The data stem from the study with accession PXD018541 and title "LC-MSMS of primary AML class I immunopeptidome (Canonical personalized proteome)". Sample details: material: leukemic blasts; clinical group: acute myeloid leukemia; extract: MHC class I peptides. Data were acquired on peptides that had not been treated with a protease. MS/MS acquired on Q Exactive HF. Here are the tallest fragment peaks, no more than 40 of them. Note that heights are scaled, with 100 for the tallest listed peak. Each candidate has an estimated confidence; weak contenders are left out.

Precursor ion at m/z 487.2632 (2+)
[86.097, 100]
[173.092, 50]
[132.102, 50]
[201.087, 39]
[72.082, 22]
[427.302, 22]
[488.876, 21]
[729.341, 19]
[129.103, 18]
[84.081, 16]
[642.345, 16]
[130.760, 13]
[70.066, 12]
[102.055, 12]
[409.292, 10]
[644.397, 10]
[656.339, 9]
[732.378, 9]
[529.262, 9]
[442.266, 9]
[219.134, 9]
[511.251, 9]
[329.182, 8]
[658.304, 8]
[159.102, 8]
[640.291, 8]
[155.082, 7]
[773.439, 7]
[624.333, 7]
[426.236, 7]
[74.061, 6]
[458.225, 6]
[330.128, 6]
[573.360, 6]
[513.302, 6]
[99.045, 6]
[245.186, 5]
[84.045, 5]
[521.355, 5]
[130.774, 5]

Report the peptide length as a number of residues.
Number of residues: 9.

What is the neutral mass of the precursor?
The value is 972.512 Da, the product of (m/z − 1.00728) and 2.

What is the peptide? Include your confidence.
  AEEAKEALL [99%]

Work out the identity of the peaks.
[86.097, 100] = Imm-L/I
[173.092, 50] = a2
[132.102, 50] = y1
[201.087, 39] = b2
[72.082, 22] = none
[427.302, 22] = none
[488.876, 21] = none
[729.341, 19] = b7
[129.103, 18] = none
[84.081, 16] = Imm-K-17
[642.345, 16] = none
[130.760, 13] = none
[70.066, 12] = none
[102.055, 12] = Imm-E
[409.292, 10] = none
[644.397, 10] = y6
[656.339, 9] = none
[732.378, 9] = none
[529.262, 9] = b5
[442.266, 9] = KEAL internal
[219.134, 9] = none
[511.251, 9] = b5-18
[329.182, 8] = EAK internal
[658.304, 8] = b6
[159.102, 8] = none
[640.291, 8] = b6-18
[155.082, 7] = none
[773.439, 7] = y7
[624.333, 7] = none
[426.236, 7] = none
[74.061, 6] = none
[458.225, 6] = EEAK internal
[330.128, 6] = b3
[573.360, 6] = y5
[513.302, 6] = none
[99.045, 6] = none
[245.186, 5] = y2
[84.045, 5] = Imm-E-18
[521.355, 5] = none
[130.774, 5] = none

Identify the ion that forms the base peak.
For m/z 86.097, the assignment is Imm-L/I: the immonium ion of leucine or isoleucine.